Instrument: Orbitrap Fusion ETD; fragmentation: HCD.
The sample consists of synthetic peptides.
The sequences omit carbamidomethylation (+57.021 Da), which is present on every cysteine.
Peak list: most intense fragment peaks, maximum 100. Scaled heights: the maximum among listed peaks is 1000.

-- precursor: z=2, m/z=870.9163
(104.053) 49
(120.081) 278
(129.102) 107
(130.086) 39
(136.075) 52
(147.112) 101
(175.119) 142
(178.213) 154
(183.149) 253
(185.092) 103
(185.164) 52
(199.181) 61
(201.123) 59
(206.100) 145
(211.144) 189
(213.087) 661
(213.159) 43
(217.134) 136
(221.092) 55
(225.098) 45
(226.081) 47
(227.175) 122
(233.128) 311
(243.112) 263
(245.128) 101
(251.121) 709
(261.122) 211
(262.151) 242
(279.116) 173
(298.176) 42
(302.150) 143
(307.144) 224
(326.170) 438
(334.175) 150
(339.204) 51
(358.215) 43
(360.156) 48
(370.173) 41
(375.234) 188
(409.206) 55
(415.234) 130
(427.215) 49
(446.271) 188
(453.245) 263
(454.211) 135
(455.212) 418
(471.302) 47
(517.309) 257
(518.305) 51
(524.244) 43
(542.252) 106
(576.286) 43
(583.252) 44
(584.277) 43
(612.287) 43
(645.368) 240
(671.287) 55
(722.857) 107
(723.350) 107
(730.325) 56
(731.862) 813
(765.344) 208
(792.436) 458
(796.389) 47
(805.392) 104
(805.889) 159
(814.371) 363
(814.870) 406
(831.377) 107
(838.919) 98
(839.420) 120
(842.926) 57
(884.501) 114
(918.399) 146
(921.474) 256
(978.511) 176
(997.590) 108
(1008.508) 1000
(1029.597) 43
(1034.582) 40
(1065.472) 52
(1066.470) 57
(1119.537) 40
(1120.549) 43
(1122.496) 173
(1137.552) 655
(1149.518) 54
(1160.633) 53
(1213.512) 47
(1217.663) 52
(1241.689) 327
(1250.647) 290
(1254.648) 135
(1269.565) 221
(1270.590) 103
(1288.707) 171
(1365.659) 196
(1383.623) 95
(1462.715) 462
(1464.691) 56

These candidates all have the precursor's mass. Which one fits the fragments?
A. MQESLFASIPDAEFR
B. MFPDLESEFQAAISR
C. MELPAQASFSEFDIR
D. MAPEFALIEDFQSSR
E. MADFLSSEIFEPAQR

B (MFPDLESEFQAAISR). Tally of matched b and y ions: 2 for A, 16 for B, 4 for C, 3 for D and 3 for E.

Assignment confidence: secure, 99%
Ion assignments: y1 = 175.119, y2 = 262.151, y3 = 375.234, y4 = 446.271, y5 = 517.309, y6 = 645.368, y7 = 792.436, y8 = 921.474, y9 = 1008.508, y10 = 1137.552, y11 = 1250.647, y12 = 1365.659, y13 = 1462.715, y13^2 = 731.862, y14^2 = 805.392, b2 = 279.116, y10-H2O = 1119.537, y13-H2O^2 = 722.857, y13-NH3^2 = 723.350, y14-H2O^2 = 796.389, a2 = 251.121, internal-PD-CO = 185.092, internal-IS = 201.123, internal-PD = 213.087, internal-FP-CO = 217.134, internal-FP = 245.128, internal-PDL = 326.170, internal-FPD = 360.156, internal-PDLE = 455.212, internal-PDLES = 542.252, internal-PDLESE = 671.287, Imm-M = 104.053, Imm-F = 120.081, y5 M+1 = 518.305, y14^2 M+1 = 805.889, y10-H2O M+1 = 1120.549